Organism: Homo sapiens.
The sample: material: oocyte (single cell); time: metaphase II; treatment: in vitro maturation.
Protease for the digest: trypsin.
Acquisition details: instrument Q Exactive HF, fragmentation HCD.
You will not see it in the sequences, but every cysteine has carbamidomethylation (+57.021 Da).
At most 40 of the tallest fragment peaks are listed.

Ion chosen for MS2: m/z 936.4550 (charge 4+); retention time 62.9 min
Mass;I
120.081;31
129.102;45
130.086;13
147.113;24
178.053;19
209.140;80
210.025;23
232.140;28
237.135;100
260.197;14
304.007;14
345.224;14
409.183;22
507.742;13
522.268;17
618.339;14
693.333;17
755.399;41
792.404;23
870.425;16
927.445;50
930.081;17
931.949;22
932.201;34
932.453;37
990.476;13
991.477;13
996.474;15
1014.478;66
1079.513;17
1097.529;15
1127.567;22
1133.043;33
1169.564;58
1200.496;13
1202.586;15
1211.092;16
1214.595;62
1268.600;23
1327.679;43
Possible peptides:
1. HVGDLGNVTADKDGVADVSIEDSVISLSGDHCIIGR, carrying a sodium ion in place of a proton (+21.982 Da) at an undetermined site | 90%
Protein's organism: Homo sapiens
Fragment ions: 209.140 = a2; 232.140 = y2; 237.135 = b2; 345.224 = y3; 409.183 = b4; 507.742 = y9(2+); 522.268 = b5; 618.339 = y5; 693.333 = b7; 755.399 = y6; 792.404 = b8; 870.425 = y7; 927.445 = y8; 931.949 = precursor-H2O(4+); 932.201 = precursor-NH3(4+); 932.453 = precursor-NH3(4+) 13C; 996.474 = y9-H2O; 1014.478 = y9; 1079.513 = b11; 1097.529 = y20(2+); 1127.567 = y10; 1133.043 = y21(2+); 1169.564 = y34(3+); 1202.586 = y35(3+); 1211.092 = y23(2+); 1214.595 = y11; 1268.600 = y24(2+); 1327.679 = y12